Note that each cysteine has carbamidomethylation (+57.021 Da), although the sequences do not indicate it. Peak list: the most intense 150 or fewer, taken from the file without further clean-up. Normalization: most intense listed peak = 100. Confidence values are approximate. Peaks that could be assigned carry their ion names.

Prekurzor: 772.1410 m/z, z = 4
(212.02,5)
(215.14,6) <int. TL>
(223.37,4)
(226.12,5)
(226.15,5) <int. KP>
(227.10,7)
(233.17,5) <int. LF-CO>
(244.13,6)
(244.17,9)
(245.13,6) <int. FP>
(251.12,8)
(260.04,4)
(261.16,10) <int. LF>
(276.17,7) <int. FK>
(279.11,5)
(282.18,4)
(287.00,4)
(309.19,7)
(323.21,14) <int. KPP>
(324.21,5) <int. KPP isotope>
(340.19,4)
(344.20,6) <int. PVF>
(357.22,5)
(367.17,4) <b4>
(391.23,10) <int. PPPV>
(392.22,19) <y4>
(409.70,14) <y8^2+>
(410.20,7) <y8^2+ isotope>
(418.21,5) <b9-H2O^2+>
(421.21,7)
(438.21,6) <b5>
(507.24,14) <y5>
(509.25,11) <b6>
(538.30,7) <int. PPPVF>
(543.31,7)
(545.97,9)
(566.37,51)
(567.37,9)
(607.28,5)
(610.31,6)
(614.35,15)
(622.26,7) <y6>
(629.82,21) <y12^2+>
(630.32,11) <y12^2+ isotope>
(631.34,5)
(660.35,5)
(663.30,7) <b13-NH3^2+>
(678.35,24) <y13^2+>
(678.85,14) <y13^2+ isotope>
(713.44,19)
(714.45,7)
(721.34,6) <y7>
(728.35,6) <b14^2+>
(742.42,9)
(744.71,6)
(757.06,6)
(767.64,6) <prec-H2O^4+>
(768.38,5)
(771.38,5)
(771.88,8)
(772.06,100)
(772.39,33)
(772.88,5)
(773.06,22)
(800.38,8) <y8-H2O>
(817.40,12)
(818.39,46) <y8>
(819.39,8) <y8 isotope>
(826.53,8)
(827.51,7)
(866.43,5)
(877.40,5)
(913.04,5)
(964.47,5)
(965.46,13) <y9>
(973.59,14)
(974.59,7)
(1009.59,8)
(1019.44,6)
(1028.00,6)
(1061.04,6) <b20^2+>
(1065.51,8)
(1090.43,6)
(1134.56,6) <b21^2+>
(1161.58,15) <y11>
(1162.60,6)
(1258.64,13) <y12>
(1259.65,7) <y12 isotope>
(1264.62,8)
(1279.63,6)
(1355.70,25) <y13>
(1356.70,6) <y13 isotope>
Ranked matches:
1) HASAAASKEDSWTLFKPPPVFPVDN[Deamidated]SSAK [fairly high]
PTMs: deamidation on N25 | Precursor mass error: +5.1 ppm | Explained intensity: 43% | Bonds covered: 13 of 28 | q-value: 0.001 | Species: Mus musculus | Measured neutral mass: 3084.535 Da | Stretches of unproven order: H1-A4, S7-L14, F15-K16, P19-V20, S26-K29

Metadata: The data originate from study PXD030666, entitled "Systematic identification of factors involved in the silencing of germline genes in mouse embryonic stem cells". Species: Mus musculus. Experimental condition: material: embryonic stem cells; genotype: Usp7 knockout; treatment: anti-USP7 immunoprecipitation; extract: USP7 immunoprecipitate. Proteins were subjected to digestion with trypsin. These spectra were measured on Q Exactive Plus.